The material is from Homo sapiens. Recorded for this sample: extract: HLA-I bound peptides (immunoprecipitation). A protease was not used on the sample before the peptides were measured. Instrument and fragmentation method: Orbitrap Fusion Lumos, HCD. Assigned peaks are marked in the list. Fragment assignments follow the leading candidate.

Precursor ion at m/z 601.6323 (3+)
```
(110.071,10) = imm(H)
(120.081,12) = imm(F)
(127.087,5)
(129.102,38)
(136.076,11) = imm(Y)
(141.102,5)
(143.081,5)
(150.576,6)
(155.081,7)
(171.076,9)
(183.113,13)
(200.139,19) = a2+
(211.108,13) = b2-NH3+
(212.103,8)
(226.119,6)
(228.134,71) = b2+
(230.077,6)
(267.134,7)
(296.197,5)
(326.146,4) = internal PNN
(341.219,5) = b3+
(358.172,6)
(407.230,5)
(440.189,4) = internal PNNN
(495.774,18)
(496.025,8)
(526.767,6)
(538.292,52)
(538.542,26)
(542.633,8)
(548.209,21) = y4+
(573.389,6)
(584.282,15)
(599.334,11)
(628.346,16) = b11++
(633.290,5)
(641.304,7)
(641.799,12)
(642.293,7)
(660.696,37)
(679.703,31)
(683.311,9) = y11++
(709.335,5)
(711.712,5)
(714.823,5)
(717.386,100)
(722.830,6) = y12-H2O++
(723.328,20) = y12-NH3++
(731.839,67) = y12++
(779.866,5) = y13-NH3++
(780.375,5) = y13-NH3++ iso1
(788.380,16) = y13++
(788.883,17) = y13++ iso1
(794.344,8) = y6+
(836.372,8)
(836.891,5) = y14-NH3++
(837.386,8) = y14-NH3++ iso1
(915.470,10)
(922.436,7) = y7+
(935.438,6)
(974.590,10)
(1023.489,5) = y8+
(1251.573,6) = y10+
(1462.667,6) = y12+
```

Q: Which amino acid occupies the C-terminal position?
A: It is tyrosine (Y).

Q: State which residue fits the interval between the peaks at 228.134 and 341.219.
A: Gap: 113.085 | Match: leucine or isoleucine (L/I) | Residue mass: 113.084

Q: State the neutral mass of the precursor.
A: From (m/z − 1.00728) × 3 we get 1801.875 Da.

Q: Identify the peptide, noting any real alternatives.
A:
* INLPNNNTKFVHDNY	high

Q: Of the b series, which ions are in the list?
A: b2, b3 and b11.

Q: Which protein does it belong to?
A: Carbamoyl-phosphate synthase [ammonia], mitochondrial (CPS1, P31327), residues 1436 to 1450.

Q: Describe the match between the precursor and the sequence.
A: Error +0.2 ppm vs. calculated m/z 601.6322.